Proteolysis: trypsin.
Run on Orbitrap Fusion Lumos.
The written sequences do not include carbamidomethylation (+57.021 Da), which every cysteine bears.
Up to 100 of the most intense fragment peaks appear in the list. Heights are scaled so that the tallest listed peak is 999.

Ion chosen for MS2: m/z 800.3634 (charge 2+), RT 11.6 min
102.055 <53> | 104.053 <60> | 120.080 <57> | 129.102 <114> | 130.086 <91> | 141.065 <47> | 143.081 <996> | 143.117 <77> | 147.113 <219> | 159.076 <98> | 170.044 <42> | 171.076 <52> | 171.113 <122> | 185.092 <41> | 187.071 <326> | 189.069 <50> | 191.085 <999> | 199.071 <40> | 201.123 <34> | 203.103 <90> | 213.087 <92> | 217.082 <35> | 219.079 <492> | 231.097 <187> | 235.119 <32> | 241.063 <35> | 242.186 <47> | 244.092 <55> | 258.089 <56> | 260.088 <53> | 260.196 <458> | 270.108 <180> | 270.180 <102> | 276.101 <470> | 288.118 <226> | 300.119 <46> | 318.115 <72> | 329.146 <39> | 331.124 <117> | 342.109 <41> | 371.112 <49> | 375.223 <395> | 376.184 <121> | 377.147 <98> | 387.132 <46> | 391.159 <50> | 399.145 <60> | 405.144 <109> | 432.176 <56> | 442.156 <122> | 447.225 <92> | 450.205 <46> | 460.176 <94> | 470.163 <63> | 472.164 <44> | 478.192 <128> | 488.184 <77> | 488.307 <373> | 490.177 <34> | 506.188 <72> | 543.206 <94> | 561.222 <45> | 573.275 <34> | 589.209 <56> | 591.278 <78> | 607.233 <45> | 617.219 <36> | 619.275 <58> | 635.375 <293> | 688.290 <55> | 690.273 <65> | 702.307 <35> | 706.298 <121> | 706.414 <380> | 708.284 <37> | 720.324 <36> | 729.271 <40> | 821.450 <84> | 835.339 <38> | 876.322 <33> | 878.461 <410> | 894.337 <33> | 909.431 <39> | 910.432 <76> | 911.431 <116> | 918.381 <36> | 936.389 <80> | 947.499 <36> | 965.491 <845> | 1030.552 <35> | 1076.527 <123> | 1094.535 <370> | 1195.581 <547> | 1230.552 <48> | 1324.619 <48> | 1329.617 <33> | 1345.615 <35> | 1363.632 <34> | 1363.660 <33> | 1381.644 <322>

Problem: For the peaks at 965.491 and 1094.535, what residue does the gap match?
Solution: The separation is 129.044, consistent with glutamate (E) at residue mass 129.043.

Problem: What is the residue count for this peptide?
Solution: Residues: 15.

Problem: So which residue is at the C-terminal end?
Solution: K (lysine).

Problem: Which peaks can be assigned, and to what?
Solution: y1 = 147.113, y2 = 260.196, y3 = 375.223, y4 = 488.307, y5 = 635.375, y6 = 706.414, y8 = 878.461, y9 = 965.491, y10 = 1094.535, y11 = 1195.581, y12 = 1324.619, y13 = 1381.644, b2 = 219.079, b3 = 276.101, b4 = 405.144, b5 = 506.188, y1-H2O = 129.102, y1-NH3 = 130.086, y2-H2O = 242.186, y10-H2O = 1076.527, y13-H2O = 1363.632, b3-H2O = 258.089, b4-H2O = 387.132, b5-H2O = 488.184, b6-H2O = 617.219, a2 = 191.085, a4 = 377.147, a5 = 478.192, internal GE-CO = 159.076, internal GE = 187.071, internal MG = 189.069, internal ES-H2O = 199.071, internal ET-CO = 203.103, internal ET-H2O = 213.087, internal ES = 217.082, internal ET = 231.097, internal GDA = 244.092, internal SGD = 260.088, internal GET-H2O = 270.108, internal GET = 288.118, internal SGDA = 331.124, internal FLD = 376.184, internal GDAF = 391.159, internal DAFL = 447.225, immonium E = 102.055, immonium M = 104.053, immonium F = 120.080

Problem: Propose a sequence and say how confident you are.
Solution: {"SMGETESGDAFLDLK": "99%"}

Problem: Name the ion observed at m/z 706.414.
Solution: The peak at m/z 706.414 is the ion y6, which here means the last 6 residues (AFLDLK), charge 1+.

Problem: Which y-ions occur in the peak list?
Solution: y1, y2, y3, y4, y5, y6, y8, y9, y10, y11, y12 and y13.

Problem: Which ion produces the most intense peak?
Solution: m/z 191.085: a2, the first 2 residues (SM), charge 1+, minus CO.